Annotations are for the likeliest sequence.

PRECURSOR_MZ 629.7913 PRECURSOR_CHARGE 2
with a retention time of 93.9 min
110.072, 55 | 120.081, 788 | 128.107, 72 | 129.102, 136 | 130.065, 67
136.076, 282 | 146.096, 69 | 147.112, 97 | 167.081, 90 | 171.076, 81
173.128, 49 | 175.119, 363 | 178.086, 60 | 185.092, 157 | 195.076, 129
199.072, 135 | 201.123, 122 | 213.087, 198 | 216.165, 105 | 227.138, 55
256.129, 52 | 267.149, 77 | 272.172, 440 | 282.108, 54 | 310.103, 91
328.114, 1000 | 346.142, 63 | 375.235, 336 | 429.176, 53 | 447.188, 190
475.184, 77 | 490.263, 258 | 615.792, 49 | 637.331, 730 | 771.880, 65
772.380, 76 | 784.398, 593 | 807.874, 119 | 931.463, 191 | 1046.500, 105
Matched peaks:
m/z 120.081: immonium F
m/z 173.128: internal SL-CO
m/z 175.119: y1
m/z 185.092: a2
m/z 195.076: b2-H2O
m/z 201.123: internal SL
m/z 213.087: b2
m/z 310.103: b3-H2O
m/z 328.114: b3
m/z 375.235: y3
m/z 447.188: a4
m/z 475.184: b4
m/z 490.263: y4
m/z 637.331: y5
m/z 784.398: y6
m/z 931.463: y7
m/z 1046.500: y8
Ranking: {"[Delta:H(2)C(2)]-EGDFFFDSLR": 0.85, "another sequence or form": 0.15}
Modifications: an acetaldehyde adduct on the N-terminus; Precursor error: +1.1 ppm; Matched intensity: 70%; Bond coverage: 7 of 9; Neutral mass: 1257.568 Da; Order taken from the database: E1-G2, S8-L9

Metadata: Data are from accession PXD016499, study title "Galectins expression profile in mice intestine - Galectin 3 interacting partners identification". Material from Mus musculus was analysed. Experimental condition: strain: C57BL/6; material: jejunum enterocytes. Digestion of the proteins employed trypsin. Precursor fragmentation: HCD.